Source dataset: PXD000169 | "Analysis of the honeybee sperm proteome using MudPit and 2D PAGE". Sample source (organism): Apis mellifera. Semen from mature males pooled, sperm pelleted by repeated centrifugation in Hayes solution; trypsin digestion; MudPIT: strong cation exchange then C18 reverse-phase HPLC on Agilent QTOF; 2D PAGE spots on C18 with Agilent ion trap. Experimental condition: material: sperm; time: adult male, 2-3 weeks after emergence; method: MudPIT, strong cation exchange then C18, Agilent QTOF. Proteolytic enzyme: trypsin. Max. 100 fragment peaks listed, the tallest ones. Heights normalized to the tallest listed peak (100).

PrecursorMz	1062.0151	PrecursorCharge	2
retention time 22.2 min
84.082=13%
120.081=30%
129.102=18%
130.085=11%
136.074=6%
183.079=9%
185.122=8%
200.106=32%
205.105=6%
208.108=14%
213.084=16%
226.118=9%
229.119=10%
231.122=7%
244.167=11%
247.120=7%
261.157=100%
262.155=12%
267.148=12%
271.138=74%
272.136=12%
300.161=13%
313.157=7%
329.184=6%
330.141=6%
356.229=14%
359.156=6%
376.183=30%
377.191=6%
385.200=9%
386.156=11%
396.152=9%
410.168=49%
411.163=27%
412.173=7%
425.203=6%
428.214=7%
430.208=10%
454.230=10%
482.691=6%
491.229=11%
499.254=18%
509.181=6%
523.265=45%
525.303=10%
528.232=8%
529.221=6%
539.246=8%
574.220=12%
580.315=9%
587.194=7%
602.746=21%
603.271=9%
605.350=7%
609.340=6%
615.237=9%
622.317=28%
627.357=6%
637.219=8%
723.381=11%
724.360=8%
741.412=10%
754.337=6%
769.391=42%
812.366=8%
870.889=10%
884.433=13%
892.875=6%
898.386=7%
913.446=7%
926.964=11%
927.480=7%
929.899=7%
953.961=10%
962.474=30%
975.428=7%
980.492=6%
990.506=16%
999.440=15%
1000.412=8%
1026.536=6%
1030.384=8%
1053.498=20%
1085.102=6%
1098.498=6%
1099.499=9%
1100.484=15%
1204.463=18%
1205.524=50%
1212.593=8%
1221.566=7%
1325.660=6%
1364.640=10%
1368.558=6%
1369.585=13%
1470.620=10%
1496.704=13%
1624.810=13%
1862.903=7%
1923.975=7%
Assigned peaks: 84.082 (imm K-NH3) | 120.081 (imm F) | 129.102 (y1-H2O) | 130.085 (y1-NH3) | 183.079 (b2-NH3) | 200.106 (b2) | 229.119 (int. LD) | 261.157 (y3) | 271.138 (b3) | 272.136 (b3 isotope) | 300.161 (int. ALD) | 359.156 (y4-NH3) | 376.183 (y4) | 377.191 (y4 isotope) | 428.214 (int. QALD) | 499.254 (b5) | 523.265 (y5) | 609.340 (b6-H2O) | 622.317 (y6) | 627.357 (b6) | 723.381 (b7-H2O) | 724.360 (b7-NH3) | 741.412 (b7) | 769.391 (y7) | 884.433 (y8) | 926.964 (y17++) | 927.480 (y17++ isotope) | 953.961 (y18-NH3++) | 962.474 (y18++) | 980.492 (b19-NH3++) | 999.440 (y9) | 1026.536 (y19++) | 1053.498 (precursor-NH3++) | 1098.498 (y10) | 1325.660 (y12) | 1364.640 (y13-H2O) | 1496.704 (y14) | 1624.810 (y15) | 1862.903 (b17) | 1923.975 (y18)
Proposed peptide: AQALDKNGNLVDDFVFDGGK (firm)
Molecular formula: C93H143N25O32
Monoisotopic mass: 2122.0331 Da
Precursor mass error: -8.2 ppm
Explained intensity: 53%
Protein: L-2-hydroxyglutarate dehydrogenase, mitochondrial (410999, A0A7M7GZX1)
Residues: 397-416
Organism: Apis mellifera